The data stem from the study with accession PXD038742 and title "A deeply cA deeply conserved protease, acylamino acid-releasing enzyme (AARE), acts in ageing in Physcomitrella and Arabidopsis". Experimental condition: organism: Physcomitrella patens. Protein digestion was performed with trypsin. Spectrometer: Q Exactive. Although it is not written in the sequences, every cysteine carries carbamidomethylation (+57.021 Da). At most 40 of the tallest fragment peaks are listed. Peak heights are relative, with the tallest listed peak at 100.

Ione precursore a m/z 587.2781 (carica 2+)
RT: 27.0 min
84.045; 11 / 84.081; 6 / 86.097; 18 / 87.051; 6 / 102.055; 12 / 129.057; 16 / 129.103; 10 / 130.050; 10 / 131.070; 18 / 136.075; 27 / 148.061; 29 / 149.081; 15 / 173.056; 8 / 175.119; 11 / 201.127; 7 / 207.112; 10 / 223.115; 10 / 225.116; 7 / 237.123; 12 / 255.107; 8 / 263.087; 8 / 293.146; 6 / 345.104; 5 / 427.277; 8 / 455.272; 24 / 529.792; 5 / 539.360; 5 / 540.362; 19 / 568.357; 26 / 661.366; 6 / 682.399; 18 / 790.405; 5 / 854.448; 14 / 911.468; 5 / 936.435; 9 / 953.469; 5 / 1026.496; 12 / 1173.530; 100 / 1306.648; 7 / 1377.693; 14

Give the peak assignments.
y1 148.061 | y2 263.087 | b4 455.272 | b5 568.357 | b6 682.399 | b8 854.448 | b9 911.468 | b10 1026.496 | y1-18 130.050 | a4 427.277 | a5 540.362 | internal GDGD 345.104 | E-18 immonium 84.045 | L/I immonium 86.097 | E immonium 102.055

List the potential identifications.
{"RLNAINGDGDE": "99%"}